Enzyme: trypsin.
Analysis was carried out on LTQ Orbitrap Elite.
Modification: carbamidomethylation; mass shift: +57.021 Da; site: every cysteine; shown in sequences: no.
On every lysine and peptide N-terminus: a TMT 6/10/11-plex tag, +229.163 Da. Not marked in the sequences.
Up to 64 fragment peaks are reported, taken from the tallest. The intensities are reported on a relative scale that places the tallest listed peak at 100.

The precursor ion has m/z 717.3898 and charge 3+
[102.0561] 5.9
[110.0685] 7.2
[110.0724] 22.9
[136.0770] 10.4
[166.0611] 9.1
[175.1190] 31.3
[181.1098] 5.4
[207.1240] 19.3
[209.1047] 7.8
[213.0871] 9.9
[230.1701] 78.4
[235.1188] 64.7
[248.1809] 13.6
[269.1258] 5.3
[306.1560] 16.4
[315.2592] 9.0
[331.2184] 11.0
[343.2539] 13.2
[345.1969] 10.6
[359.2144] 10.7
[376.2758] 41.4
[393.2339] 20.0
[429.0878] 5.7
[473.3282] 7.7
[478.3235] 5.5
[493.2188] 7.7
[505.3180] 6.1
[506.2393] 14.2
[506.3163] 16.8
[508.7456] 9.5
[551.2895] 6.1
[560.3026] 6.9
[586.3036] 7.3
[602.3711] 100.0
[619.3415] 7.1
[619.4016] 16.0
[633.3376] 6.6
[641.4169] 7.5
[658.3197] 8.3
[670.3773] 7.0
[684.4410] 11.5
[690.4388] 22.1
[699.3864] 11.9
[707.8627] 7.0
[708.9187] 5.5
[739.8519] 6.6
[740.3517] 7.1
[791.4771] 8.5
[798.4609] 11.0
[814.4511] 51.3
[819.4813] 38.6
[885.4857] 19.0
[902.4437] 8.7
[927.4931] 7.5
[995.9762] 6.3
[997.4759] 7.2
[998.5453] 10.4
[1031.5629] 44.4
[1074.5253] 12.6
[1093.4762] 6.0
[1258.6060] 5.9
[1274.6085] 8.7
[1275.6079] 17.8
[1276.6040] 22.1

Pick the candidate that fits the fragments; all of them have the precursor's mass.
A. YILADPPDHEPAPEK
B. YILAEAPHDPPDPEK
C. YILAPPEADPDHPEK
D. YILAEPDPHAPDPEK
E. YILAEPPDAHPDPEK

D
b and y ions with a match: 7 for A, 9 for B, 7 for C, 13 for D and 9 for E.

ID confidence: high
Assigned peaks: y3 (602.37), tag ion (230.17), int(PH) (235.12), y5 (814.45), b7 (1031.56), y1 (376.28), b5 (819.48), immonium H (110.07), b4 (690.44), b1 (393.23), int(PH-CO) (207.12), y6 (885.49), b2 (506.32), int(PHA) (306.16), b3 (619.40), y4-H2O (699.39), immonium Y (136.08), int(PD) (213.09), int(HA) (209.10), y8^2 (560.30), b9^2 (633.34), y2 (505.32), immonium E (102.06), a2 (478.32), int(HA-CO) (181.11)